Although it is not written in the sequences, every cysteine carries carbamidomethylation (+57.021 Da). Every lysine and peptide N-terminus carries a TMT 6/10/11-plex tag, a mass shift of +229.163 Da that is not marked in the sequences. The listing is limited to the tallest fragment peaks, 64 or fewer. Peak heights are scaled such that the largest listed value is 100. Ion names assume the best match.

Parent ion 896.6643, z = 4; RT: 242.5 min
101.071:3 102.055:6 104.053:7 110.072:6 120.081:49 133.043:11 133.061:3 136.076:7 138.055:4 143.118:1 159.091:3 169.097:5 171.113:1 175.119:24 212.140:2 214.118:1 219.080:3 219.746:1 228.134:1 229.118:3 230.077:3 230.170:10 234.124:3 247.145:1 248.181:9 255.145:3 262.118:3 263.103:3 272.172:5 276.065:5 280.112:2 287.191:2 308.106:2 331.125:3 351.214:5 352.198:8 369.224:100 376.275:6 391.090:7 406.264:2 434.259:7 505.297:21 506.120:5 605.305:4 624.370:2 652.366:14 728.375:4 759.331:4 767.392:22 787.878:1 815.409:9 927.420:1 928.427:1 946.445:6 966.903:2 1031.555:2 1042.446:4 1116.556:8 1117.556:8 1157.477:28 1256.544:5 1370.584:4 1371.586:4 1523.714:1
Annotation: 175.119 y1+ +R, 272.172 y2+ +P, 369.224 y3+ +P, 728.375 y6+ +MID, 815.409 y7+ +S, 946.445 y8+ +M, 1116.556 y10+ +GL, 287.191 b1+ +G, 434.259 b2+ +F, 505.297 b3+ +A, 652.366 b4+ +F, 767.392 b5+ +D, 927.420 b6+ +C, 1042.446 b7+ +D, 1157.477 b8+ +D, 1256.544 b9+ +V, 1370.584 b10+ +N, 255.145 y2-NH3+, 351.214 y3-H2O+, 352.198 y3-NH3+, 406.264 a2+, 624.370 a4+, 143.118 internal-GL-CO, 171.113 internal-GL, 214.118 internal-VN, 219.080 internal-MS, 228.134 internal-NL, 229.118 internal-ID, 230.077 internal-DN, 234.124 internal-NF-CO, 247.145 internal-FV, 262.118 internal-NF, 263.103 internal-FD, 276.065 internal-DC, 280.112 internal-CF-CO, 308.106 internal-CF, 331.125 internal-TDN, 391.090 internal-DCD, 506.120 internal-DCDD, 104.053 immonium M, 120.081 immonium F, 133.043 immonium C(cam), 230.170 cleaved tag, 928.427 b6+ M+1, 1117.556 y10+ M+1, 1371.586 b10+ M+1
Candidate peptides:
1. GFAFDCDDVNFTTDNLCFVGLMSMIDPPR	almost certain, 99%
Chemical formula: C154[13C]4H236N37[15N]O49S4 | Calculated mass: 3582.6131 Da | Intensity explained: 86% | Bond coverage: 17 of 28 | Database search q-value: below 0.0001 | Source protein: Sodium/potassium-transporting ATPase subunit alpha-3 (Atp1a3, Q6PIC6) | Organism: Mus musculus | Order taken from the database: F11-V19, G20-L21, M24-D26

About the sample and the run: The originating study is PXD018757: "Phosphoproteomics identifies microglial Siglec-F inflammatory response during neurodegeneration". Organism(s): Mus musculus. The sample: method: TMT labelled, phosphopeptide enrichment, LC-MS/MS. Proteolytic enzyme: trypsin. Note that fragmentation was by HCD.